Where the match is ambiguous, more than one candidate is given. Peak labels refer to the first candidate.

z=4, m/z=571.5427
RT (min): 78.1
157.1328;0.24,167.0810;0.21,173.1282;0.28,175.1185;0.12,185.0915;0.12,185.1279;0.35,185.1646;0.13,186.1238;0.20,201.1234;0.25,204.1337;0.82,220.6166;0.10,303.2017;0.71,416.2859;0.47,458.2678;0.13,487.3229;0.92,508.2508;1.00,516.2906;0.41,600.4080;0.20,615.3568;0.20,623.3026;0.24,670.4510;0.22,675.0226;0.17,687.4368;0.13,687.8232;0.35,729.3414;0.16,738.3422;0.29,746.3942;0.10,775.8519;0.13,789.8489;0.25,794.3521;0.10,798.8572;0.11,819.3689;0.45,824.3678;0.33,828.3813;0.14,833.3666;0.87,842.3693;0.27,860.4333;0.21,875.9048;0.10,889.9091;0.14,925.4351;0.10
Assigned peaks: 157.1328 internal-IA-CO, 173.1282 internal-SI-CO, 185.1279 internal-IA, 186.1238 y2-H2O, 201.1234 internal-SI, 204.1337 y2, 303.2017 y3, 416.2859 y4, 487.3229 y5, 600.4080 y6, 675.0226 y18³⁺, 687.4368 y7, 687.8232 b11-H2O²⁺, 738.3422 b12-H2O²⁺, 789.8489 b13-H2O²⁺, 798.8572 b13²⁺, 833.3666 b14-H2O²⁺, 842.3693 b14²⁺, 889.9091 b15-H2O²⁺, 925.4351 b16-H2O²⁺
Top hit: EMADRYDRLLETCSIALVGK, fairly confident
PTMs: none
Molecular formula: C97H163N27O32S2
Precursor error: +0.8 ppm
Matched intensity: 61%
Cleavages seen: 7 of 19
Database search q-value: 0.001
Source protein: CTP synthase 1 (CTPS1, P17812)
Location: 287-306
Organism: Homo sapiens
Measured neutral mass: 2282.142 Da

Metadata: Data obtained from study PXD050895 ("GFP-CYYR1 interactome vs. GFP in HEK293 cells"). Sample species: Homo sapiens. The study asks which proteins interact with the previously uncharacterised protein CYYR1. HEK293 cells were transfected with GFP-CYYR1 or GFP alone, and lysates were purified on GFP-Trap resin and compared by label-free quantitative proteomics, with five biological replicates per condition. Conditions of this sample: strain: HEK293; material: cell lysate; extract: GFP-Trap affinity pull-down. The protein sample was treated with trypsin for digestion. Tandem mass spectra were obtained on Q Exactive HF-X by means of HCD fragmentation.